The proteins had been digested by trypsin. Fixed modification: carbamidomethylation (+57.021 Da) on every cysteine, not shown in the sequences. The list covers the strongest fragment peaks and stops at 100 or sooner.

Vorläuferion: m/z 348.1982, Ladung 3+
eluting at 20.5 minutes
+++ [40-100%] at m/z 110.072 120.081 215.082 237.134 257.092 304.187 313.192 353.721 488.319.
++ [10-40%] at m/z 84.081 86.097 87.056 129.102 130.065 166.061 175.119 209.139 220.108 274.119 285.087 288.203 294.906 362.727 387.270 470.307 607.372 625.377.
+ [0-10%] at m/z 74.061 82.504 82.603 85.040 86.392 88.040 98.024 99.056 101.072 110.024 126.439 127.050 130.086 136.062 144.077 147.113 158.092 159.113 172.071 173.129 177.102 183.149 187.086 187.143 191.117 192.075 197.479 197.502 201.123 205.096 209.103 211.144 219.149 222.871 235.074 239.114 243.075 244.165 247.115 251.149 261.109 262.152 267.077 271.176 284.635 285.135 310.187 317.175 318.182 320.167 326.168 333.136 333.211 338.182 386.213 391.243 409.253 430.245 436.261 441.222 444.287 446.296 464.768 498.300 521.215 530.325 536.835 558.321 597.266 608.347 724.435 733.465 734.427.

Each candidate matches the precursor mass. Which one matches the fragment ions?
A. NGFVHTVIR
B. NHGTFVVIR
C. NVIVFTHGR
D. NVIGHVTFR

A, i.e. NGFVHTVIR. The counts of b and y ions that match are 10 for A, 4 for B, 2 for C and 2 for D.

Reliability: confident
Peak annotations:
175.12  y1
288.20  y2
387.27  y3
488.32  y4
625.38  y5
313.19  y5++
362.73  y6++
436.26  y7++
464.77  y8++
172.07  b2
158.09  y1-NH3
271.18  y2-NH3
470.31  y4-H2O
607.37  y5-H2O
608.35  y5-NH3
304.19  y5-H2O++
353.72  y6-H2O++
87.06  a1
144.08  a2
173.13  internal TV-CO
177.10  internal GF-CO
201.12  internal TV
205.10  internal GF
209.14  internal VH-CO
237.13  internal VH
239.11  internal HT
338.18  internal VHT
441.22  internal GFVH
74.06  immonium T
86.10  immonium L/I
110.07  immonium H
120.08  immonium F